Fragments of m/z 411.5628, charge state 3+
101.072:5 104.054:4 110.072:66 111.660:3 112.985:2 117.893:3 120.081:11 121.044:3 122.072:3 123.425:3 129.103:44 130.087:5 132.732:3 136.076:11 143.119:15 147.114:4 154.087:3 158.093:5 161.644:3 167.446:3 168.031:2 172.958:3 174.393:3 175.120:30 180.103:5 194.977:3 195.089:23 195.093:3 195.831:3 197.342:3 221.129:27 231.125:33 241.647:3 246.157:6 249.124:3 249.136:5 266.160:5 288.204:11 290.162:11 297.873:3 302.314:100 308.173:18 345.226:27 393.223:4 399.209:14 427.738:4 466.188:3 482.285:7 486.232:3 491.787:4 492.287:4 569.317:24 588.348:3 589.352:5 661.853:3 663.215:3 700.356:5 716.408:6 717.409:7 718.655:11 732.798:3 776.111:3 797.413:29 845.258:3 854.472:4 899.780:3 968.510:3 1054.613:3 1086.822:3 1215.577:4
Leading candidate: KHGIPMSHVAR [99%]
Modifications: none
Monoisotopic mass: 1231.6608 Da
Intensity explained: 36%
Backbone bonds with an ion: 8 of 10
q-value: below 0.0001
Precursor neutral mass: 1231.667 Da
Fragment annotation: 104.054 immonium M | 110.072 immonium H | 158.093 y1-NH3 | 175.120 y1 | 241.647 y4^2+ | 246.157 y2 | 249.136 b2-NH3 | 266.160 b2 | 308.173 internal HGI | 345.226 y3 | 399.209 y7^2+ | 482.285 y4 | 569.317 y5 | 700.356 y6 | 797.413 y7

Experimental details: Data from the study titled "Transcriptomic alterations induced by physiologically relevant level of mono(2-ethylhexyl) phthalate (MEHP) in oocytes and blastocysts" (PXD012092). Sample from Bos taurus. Protease used: trypsin. Acquired on Q Exactive.